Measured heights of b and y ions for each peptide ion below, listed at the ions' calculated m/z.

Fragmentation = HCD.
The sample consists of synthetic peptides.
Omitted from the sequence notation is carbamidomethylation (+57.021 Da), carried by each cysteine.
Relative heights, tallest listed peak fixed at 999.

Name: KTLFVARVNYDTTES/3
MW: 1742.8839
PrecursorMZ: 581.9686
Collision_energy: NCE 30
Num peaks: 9
106.050 999 y1+
230.150 153 b2+
235.092 150 y2+
437.188 57 y4+
596.846 234 b10++
654.359 605 b11++
704.883 446 b12++
755.407 475 b13++
819.928 273 b14++

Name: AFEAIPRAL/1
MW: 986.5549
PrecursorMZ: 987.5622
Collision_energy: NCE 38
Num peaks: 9
219.113 828 b2+
348.155 999 b3+
419.193 549 b4+
456.293 470 y4+
532.277 42 b5+
569.377 50 y5+
640.414 338 y6+
769.457 26 y7+
785.430 117 b7+

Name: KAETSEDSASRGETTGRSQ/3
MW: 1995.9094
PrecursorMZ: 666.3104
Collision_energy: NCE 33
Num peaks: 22
147.076 21 y1+
200.139 86 b2+
234.108 13 y2+
329.182 64 b3+
430.230 24 b4+
447.231 21 y4+
539.765 24 y10++
575.284 32 y11++
610.281 19 b12++
618.800 396 y12++
649.326 39 y6+
674.802 26 b13++
676.313 111 y13++
740.835 117 y14++
761.331 75 b7+
775.850 20 b15++
784.351 302 y15++
834.875 474 y16++
835.390 337 y8+
899.396 652 y17++
925.927 51 b18++
934.914 999 y18++

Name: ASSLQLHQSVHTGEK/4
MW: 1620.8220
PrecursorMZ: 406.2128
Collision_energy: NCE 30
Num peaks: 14
147.113 572 y1+
159.076 417 b2+
286.145 183 y5++
333.177 264 y3+
379.200 229 y10+++
434.225 567 y4+
511.754 999 y9++
568.296 518 y10++
571.283 402 y5+
632.326 283 y11++
688.868 337 y12++
732.384 184 y13++
757.384 277 y7+
885.442 271 y8+

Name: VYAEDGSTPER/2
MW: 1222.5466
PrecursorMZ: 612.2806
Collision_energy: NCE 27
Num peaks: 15
175.119 34 y1+
263.139 443 b2+
304.162 20 y2+
334.176 174 b3+
401.214 134 y3+
463.219 30 b4+
481.215 25 y9++
502.262 35 y4+
562.746 119 y10++
589.294 28 y5+
646.315 225 y6+
761.342 342 y7+
890.385 363 y8+
961.422 999 y9+
1124.485 145 y10+

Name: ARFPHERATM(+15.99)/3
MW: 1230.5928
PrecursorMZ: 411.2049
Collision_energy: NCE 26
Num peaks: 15
166.053 457 y1+
228.146 96 b2+
267.101 62 y2+
305.166 585 b5++
369.688 168 b6++
429.200 62 y7++
447.738 240 b7++
472.267 225 b4+
483.257 168 b8++
494.239 218 y4+
502.735 59 y8++
533.781 970 b9++
609.326 71 b5+
623.282 999 y5+
760.341 164 y6+

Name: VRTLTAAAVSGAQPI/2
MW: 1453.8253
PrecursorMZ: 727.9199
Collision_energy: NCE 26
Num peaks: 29
132.102 17 y1+
229.155 999 y2+
256.177 4 b2+
357.213 39 y3+
357.219 39 b7++
392.737 23 b8++
442.272 35 b9++
470.309 8 b4+
485.272 7 y5+
485.788 19 b10++
514.298 34 b11++
549.817 54 b12++
571.356 12 b5+
572.304 35 y6+
613.846 44 b13++
642.393 18 b6+
662.373 19 b14++
671.372 11 y7+
713.430 39 b7+
742.409 6 y8+
784.468 66 b8+
813.446 3 y9+
883.536 141 b9+
970.568 49 b10+
985.531 2 y11+
1027.589 23 b11+
1098.615 98 y12+
1098.627 98 b12+
1226.685 564 b13+

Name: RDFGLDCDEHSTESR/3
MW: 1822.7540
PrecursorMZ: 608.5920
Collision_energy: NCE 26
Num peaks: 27
175.119 81 y1+
262.151 865 y2+
272.135 83 b2+
358.670 683 y6++
391.194 58 y3+
423.191 646 y7++
476.225 81 b4+
492.241 232 y4+
554.722 50 b9++
560.720 839 y9++
579.273 999 y5+
589.309 167 b5+
618.233 49 y10++
623.251 731 b10++
666.767 209 b11++
703.286 47 y12++
704.336 678 b6+
716.332 357 y6+
776.820 102 y13++
781.812 815 b13++
825.328 87 b14++
834.334 98 y14++
845.375 55 y7+
864.367 83 b7+
979.394 732 b8+
1108.436 458 b9+
1120.432 53 y9+

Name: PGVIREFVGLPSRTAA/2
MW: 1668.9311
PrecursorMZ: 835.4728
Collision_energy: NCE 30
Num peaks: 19
155.081 337 b2+
161.092 179 y2+
254.150 333 b3+
367.234 220 b4+
523.335 402 b5+
602.326 740 y6+
652.359 291 y12++
652.378 291 b6+
704.907 945 b13++
708.902 117 y13++
755.430 323 b14++
772.431 547 y8+
790.949 505 b15++
871.500 270 y9+
898.515 303 b8+
955.536 170 b9+
1018.568 442 y10+
1068.620 999 b10+
1147.611 525 y11+

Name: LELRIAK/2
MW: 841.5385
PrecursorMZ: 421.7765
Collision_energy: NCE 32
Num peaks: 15
147.113 281 y1+
218.150 94 y2+
243.134 249 b2+
256.663 28 b4++
300.713 125 y5++
313.205 8 b5++
331.234 33 y3+
348.724 6 b6++
365.235 86 y6++
487.335 114 y4+
512.319 213 b4+
600.419 999 y5+
625.403 125 b5+
696.440 287 b6+
729.462 879 y6+

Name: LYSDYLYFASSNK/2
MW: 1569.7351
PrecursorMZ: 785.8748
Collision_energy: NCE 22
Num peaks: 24
147.113 30 y1+
261.156 46 y2+
277.155 421 b2+
348.188 103 y3+
364.187 86 b3+
435.220 137 y4+
479.214 244 b4+
506.257 168 y5+
546.772 13 y9++
642.277 165 b5+
647.801 38 y11++
653.325 331 y6+
729.333 175 y12++
755.361 191 b6+
816.389 589 y7+
918.424 94 b7+
929.473 404 y8+
1065.493 42 b8+
1092.536 321 y9+
1136.530 41 b9+
1207.563 196 y10+
1223.562 31 b10+
1294.595 999 y11+
1457.658 82 y12+

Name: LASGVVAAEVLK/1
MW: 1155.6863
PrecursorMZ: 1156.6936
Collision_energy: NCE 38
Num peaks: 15
147.113 408 y1+
185.128 358 b2+
260.197 578 y2+
272.160 216 b3+
329.182 432 b4+
359.265 283 y3+
428.250 999 b5+
488.308 224 y4+
527.319 369 b6+
559.345 235 y5+
598.356 361 b7+
630.382 224 y6+
669.393 147 b8+
729.451 104 y7+
798.436 107 b9+

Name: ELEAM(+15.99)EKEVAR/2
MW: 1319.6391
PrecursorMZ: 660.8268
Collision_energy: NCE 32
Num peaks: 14
175.119 399 y1+
243.134 391 b2+
246.156 200 y2+
345.224 207 y3+
372.177 186 b3+
474.267 277 y4+
475.242 651 y8++
539.763 521 y9++
596.306 999 y10++
602.362 355 y5+
731.405 518 y6+
878.440 304 y7+
949.477 450 y8+
1078.520 341 y9+

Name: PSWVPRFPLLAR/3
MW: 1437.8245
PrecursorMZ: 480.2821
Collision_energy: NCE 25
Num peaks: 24
175.119 16 y1+
185.092 129 b2+
246.156 2 y2+
285.192 7 y5++
358.726 1 y6++
359.240 8 y3+
362.200 9 b6++
371.171 44 b3+
435.735 8 b7++
436.777 4 y7++
470.240 23 b4+
472.324 5 y4+
484.261 3 b8++
485.303 314 y8++
534.837 185 y9++
540.803 6 b9++
569.377 18 y5+
597.345 5 b10++
627.877 746 y10++
632.864 4 b11++
671.393 999 y11++
716.445 10 y6+
870.462 2 b7+
1080.599 2 b9+